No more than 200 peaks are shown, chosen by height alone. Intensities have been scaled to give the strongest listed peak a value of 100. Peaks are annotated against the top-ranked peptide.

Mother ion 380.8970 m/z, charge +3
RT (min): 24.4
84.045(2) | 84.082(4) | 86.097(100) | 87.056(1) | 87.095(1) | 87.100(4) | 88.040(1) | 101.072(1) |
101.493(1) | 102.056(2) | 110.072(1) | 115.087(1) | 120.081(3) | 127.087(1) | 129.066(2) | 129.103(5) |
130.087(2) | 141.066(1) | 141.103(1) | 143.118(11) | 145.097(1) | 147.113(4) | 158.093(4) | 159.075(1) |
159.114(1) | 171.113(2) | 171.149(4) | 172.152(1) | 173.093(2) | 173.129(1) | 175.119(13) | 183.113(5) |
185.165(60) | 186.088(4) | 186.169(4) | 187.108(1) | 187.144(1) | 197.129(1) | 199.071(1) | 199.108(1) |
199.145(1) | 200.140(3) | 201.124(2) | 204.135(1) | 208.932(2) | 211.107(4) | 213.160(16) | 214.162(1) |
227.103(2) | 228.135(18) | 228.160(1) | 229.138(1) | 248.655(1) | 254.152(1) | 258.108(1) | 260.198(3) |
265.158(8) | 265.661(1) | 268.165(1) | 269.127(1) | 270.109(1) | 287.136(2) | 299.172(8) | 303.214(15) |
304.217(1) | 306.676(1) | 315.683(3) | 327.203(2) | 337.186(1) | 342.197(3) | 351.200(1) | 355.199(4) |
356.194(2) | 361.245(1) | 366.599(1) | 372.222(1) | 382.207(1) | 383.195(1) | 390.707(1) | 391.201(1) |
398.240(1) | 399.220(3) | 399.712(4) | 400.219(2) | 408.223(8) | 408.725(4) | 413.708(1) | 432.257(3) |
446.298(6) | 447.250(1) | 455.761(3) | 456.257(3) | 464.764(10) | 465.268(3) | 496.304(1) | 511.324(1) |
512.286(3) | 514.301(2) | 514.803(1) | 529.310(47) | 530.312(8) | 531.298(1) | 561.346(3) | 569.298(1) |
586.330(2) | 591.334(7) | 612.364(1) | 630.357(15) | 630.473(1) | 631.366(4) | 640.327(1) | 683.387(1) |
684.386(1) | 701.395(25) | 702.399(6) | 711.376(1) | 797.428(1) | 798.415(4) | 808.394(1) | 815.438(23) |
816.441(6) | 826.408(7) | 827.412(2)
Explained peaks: 175.119: y1, 303.214: y2, 432.257: y3, 529.310: y4, 265.158: y4++, 630.357: y5, 315.683: y5++, 701.395: y6, 351.200: y6++, 815.438: y7, 408.223: y7++, 464.764: y8++, 514.301: y9++, 213.160: b2, 511.324: b5, 158.093: y1-NH3, 512.286: y4-NH3, 306.676: y5-H2O++, 683.387: y6-H2O, 342.197: y6-H2O++, 797.428: y7-H2O, 798.415: y7-NH3, 399.220: y7-H2O++, 399.712: y7-NH3++, 455.761: y8-H2O++, 185.165: a2, 145.097: int(AT-CO), 171.113: int(TP-CO), 173.093: int(AT), 186.088: int(NA), 199.108: int(TP), 200.140: int(LN-CO), 227.103: int(PE), 228.135: int(LN), 269.127: int(NAT-H2O), 287.136: int(NAT), 299.172: int(LNA), 327.203: int(VLN), 337.186: int(PEK-H2O), 355.199: int(PEK), 398.240: int(VLNA), 400.219: int(LNAT), 84.045: immonium E-H2O, 84.082: immonium K-NH3, 86.097: immonium L/I, 87.056: immonium N, 102.056: immonium E, 87.100: immonium L/I M+1, 186.169: a2 M+1, 214.162: b2 M+1, 229.138: int(LN) M+1, 265.661: y4++ M+1, 304.217: y2 M+1, 408.725: y7++ M+1, 465.268: y8++ M+1, 514.803: y9++ M+1, 530.312: y4 M+1, 631.366: y5 M+1, 684.386: y6-H2O M+1, 702.399: y6 M+1, 816.441: y7 M+1
What it could be:
- IVLNATPEKR, 0.50
- LVLNATPEKR, 0.50
Measured neutral mass: 1139.669 Da

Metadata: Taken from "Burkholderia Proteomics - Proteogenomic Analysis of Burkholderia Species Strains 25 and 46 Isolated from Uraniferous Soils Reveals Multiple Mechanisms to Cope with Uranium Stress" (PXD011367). Sample: Burkholderia sp. H5.7(2011). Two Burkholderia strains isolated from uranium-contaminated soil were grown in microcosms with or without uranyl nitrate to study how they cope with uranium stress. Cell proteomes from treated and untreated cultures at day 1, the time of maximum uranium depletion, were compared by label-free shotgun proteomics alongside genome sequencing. Sample conditions: strain: SRS-46; genome: SAMN08567954; material: cells; treatment: untreated (no uranium); dose: 0 µM uranium; time: 1 day; medium: 4 M medium with 0.04% yeast extract. The enzyme used for digestion was trypsin. Mass spectrometer used: Q Exactive.